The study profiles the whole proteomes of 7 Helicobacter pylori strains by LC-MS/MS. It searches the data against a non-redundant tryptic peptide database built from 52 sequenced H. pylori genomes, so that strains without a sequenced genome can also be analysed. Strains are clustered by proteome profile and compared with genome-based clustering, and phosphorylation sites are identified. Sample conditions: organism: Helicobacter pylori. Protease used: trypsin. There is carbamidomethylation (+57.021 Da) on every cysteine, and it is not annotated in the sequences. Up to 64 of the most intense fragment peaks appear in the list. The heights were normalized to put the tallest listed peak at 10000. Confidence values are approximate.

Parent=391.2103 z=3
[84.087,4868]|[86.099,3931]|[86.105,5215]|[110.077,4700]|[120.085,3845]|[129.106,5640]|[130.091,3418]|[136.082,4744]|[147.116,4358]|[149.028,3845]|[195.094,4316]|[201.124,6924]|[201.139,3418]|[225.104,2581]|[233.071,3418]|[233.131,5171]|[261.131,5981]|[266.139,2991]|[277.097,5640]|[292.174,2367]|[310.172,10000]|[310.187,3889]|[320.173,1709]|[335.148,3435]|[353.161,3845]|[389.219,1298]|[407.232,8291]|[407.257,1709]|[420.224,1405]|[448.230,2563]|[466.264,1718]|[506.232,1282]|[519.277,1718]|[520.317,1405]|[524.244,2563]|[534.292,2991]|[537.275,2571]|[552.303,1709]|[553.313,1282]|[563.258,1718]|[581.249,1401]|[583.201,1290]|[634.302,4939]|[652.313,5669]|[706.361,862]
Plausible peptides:
  AGHSLADLPYK, 99%
Modified residues: none; Backbone bonds with an ion: 6 of 10; Measured neutral mass: 1170.609 Da; Order not shown by the fragments: A1-S4, L5-A6
Matched peaks: y2 (310.172), y3 (407.232), b7 (652.313), b7-H2O (634.302), y1 (147.116), imm. L/I (86.099), b4 (353.161), b4-H2O (335.148), b6 (537.275), b5-H2O (448.230), b6-H2O (519.277), y4 (520.317), y3-H2O (389.219)